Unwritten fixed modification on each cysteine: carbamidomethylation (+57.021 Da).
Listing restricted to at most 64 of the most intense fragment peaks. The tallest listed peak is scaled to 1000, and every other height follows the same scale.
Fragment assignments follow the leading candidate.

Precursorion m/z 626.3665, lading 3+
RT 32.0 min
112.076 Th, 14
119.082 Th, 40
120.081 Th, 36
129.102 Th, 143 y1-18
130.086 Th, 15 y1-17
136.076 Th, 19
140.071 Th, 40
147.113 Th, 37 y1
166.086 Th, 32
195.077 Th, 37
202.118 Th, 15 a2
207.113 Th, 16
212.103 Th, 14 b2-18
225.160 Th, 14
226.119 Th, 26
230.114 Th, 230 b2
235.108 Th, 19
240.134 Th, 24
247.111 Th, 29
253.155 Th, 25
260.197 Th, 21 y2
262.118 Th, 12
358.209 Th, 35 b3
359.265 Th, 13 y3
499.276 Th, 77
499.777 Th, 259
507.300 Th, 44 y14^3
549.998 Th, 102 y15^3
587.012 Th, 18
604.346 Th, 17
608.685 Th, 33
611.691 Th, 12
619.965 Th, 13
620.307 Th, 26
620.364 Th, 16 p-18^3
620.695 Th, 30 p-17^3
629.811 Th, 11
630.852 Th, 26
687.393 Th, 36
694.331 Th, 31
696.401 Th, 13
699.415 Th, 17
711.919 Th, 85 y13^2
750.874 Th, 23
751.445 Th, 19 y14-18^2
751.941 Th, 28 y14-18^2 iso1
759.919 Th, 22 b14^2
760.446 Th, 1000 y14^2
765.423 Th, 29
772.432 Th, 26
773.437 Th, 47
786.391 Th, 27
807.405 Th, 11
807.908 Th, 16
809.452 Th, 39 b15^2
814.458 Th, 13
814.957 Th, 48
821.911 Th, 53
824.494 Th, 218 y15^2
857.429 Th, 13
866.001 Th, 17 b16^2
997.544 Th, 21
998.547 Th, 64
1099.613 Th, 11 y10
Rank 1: TQKPPILPSREAAEVLK
Certainty: highly likely
Modifications: none
Molecular formula: C84H145N23O25
Calculated mass: 1876.0782 Da
Backbone bonds with an ion: 7 of 16

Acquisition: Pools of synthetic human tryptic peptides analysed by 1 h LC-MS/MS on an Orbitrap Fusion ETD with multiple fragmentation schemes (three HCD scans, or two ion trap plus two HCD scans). Sample conditions: run type: standard. Note that fragmentation was by HCD. Origin: chemical peptide synthesis.